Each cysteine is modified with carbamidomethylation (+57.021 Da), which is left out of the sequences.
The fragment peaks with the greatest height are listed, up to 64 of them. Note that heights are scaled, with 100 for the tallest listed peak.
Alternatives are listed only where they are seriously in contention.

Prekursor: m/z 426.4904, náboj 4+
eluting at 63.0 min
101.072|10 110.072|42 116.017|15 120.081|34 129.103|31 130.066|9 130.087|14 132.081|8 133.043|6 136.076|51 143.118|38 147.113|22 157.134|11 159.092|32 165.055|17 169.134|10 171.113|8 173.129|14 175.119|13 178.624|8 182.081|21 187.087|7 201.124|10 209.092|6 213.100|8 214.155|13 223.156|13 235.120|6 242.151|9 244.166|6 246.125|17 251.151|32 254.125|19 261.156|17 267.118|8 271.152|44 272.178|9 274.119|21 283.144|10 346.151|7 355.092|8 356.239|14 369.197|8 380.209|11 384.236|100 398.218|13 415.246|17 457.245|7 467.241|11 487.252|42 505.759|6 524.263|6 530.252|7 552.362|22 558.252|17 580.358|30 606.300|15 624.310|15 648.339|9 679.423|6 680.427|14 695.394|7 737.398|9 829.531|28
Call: NRIPVLSWIHPENK [high]
Theoretical neutral mass: 1701.9315 Da
Matched intensity: 54%
Organism: Homo sapiens
Stretches of unproven order: N1-R2, P4-V5, S7-W8, P11-E12
Peak assignments:
110.07: immonium H
129.10: y1-H2O
130.09: y1-NH3
147.11: y1
159.09: immonium W
173.13: internal-LS-CO
201.12: internal-LS
223.16: internal-IH-CO
235.12: internal-HP
246.13: internal-SW-CO
251.15: internal-IH
254.13: b2-NH3
261.16: y2
271.15: b2
274.12: internal-SW
356.24: a3
384.24: b3
487.25: y4
505.76: y8 2+
524.26: internal-SWIH
552.36: a5
580.36: b5
606.30: y5-H2O
624.31: y5
737.40: y6

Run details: Sample origin: Homo sapiens. Digested with trypsin. The spectra were recorded with HCD fragmentation.